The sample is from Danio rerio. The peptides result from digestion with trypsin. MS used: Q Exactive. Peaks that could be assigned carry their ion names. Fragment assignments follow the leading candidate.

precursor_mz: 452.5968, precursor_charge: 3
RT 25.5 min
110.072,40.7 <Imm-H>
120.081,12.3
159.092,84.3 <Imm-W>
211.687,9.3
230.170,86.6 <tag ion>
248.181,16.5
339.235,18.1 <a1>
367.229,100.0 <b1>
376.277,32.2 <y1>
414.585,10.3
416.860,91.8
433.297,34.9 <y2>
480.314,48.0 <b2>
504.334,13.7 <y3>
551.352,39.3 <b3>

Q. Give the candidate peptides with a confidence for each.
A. [TMT6plex]-HLAWDAGK[TMT6plex] (prob. 0.99)

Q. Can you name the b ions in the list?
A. b1, b2 and b3.

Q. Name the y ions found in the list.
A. y1, y2 and y3.

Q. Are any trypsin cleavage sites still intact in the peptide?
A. Count: 0.

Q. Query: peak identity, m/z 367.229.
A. m/z: 367.229 | Ion: b1 | Description: the first residue (H), charge 1+